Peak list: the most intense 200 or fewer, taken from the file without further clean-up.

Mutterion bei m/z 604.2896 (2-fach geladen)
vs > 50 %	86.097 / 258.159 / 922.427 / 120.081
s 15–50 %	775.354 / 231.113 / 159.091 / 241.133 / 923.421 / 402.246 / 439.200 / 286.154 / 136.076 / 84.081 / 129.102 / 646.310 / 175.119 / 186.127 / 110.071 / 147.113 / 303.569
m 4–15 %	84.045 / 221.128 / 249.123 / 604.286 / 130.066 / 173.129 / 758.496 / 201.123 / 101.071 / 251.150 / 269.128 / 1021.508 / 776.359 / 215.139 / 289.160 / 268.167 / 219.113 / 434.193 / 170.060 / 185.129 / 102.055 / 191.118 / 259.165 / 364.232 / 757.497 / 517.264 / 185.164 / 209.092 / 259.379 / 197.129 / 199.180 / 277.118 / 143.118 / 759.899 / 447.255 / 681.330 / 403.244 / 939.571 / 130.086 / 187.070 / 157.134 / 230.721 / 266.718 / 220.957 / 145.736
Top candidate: WVFEEDIGGR
Confidence in the match: 0.99
Runners-up: none
Modified residues: none; Molecular formula: C55H78N14O17; Monoisotopic mass: 1206.5669 Da; Bond coverage: 8 of 9; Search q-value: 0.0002; Protein's organism: Bos taurus; Specificity: one end was not made by the enzyme; Residues whose order the peaks leave open: none
Matched peaks:
- immonium E-H2O, 84.05
- immonium L/I, 86.10
- immonium E, 102.06
- immonium F, 120.08
- immonium W, 159.09
- y1, 175.12
- internal FE-CO, 249.12
- a2, 258.16
- a2 isotope, 259.17
- internal FE, 277.12
- b2, 286.15
- y3, 289.16
- y4, 402.25
- y5, 517.26
- p²⁺, 604.29
- y6, 646.31
- y7, 775.35
- y7 isotope, 776.36
- y8, 922.43
- y9, 1021.51

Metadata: Organism of origin: Bos taurus. Recorded for this sample: strain: German Holstein; material: kidney cortex and medulla; medium: total mixed ration, 15% crude protein. The peptides result from digestion with trypsin. The mass spectrometer was Q Exactive HF.